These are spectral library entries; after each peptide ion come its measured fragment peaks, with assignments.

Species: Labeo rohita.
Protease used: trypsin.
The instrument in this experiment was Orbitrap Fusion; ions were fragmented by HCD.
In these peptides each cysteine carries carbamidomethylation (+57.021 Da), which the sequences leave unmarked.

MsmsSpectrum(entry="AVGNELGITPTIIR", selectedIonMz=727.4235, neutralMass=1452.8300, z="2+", mz=[120.080, 129.101, 136.074, 143.117, 147.112, 171.075, 171.111, 173.127, 173.463, 173.483, 175.118, 201.122, 219.078, 223.106, 244.091, 247.073, 248.069, 294.180, 301.113, 338.180, 471.216, 599.383, 621.331, 656.404, 700.430, 705.850, 718.841, 741.350, 743.372, 774.424, 813.514, 870.533, 872.387, 959.423, 983.615, 1112.652, 1116.523, 1119.456, 1206.480, 1283.713], height=[1077, 1081, 1393, 2025, 1006, 2473, 1189, 1851, 1510, 1147, 1761, 937, 4467, 860, 1004, 1922, 1022, 1394, 1175, 2255, 998, 2579, 974, 985, 3935, 3626, 3017, 2768, 1169, 994, 1552, 10000, 1108, 2364, 4521, 1023, 1305, 821, 1492, 1312], ion=["", "", "", "a2", "", "", "b2", "", "", "", "y1", "", "", "", "", "", "", "", "GNE internal", "", "b5", "y5", "", "", "y6", "", "", "", "", "", "y7", "y8", "", "", "y9", "y10", "", "", "", "y12"])
Confidence: firm, 99%

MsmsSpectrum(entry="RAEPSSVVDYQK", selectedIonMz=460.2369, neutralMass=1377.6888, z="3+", mz=[129.101, 136.075, 147.112, 159.112, 171.148, 173.476, 181.096, 187.107, 215.101, 228.144, 240.133, 248.136, 251.101, 257.159, 258.144, 275.170, 279.096, 292.128, 296.644, 305.649, 329.191, 332.181, 357.186, 378.164, 386.212, 403.195, 438.232, 454.238, 513.275, 523.259, 541.270, 553.259, 600.306, 610.290, 628.301, 652.326, 699.373, 727.367, 751.394, 838.422], height=[1832, 3574, 1315, 1799, 916, 1672, 1115, 1957, 894, 1304, 887, 1208, 1949, 1331, 2739, 1929, 743, 1990, 969, 743, 1436, 2263, 10000, 876, 1078, 830, 4016, 886, 1214, 3704, 2402, 7471, 3474, 7847, 8838, 8726, 3027, 2820, 1192, 1254], ion=["y1-H2O", "immonium Y", "y1", "SV-CO internal", "", "", "", "SV internal", "VD internal", "b2", "", "", "DY-CO internal", "y2-H2O", "y2-NH3", "y2", "DY internal", "YQ internal", "", "b6-H2O^2", "a3", "", "b3", "VDY internal", "", "", "y3", "b4", "a5", "b5-H2O", "b5", "y4", "a6", "b6-H2O", "b6", "y5", "a7", "b7", "y6", "y7"])
Confidence: firm, 99%

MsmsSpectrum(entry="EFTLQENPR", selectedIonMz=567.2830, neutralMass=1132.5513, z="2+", mz=[120.080, 129.101, 130.085, 136.074, 147.111, 173.127, 173.476, 175.117, 187.142, 193.096, 199.179, 201.121, 231.111, 249.121, 259.106, 270.143, 272.169, 277.115, 313.154, 342.141, 360.152, 378.164, 386.212, 427.229, 444.703, 486.262, 515.253, 585.327, 626.285, 628.337, 633.300, 639.804, 643.311, 678.338, 696.347, 747.356, 756.393, 844.423, 857.442, 908.420], height=[3577, 2615, 886, 1917, 1530, 7534, 2856, 2133, 2264, 1371, 2595, 2664, 2261, 4780, 1183, 1061, 2120, 1772, 883, 1063, 2908, 1080, 2062, 1899, 1085, 1371, 5220, 947, 2168, 1901, 944, 1431, 10000, 1144, 1107, 1355, 4973, 996, 6577, 1870], ion=["immonium F", "", "", "", "", "", "", "y1", "", "", "", "", "", "a2", "b2-H2O", "", "y2", "b2", "y5-H2O^2", "", "b3-H2O", "b3", "y3", "", "", "", "y4", "", "y5-NH3", "", "", "", "y5", "", "", "", "y6", "", "y7", ""])
Confidence: firm, 99%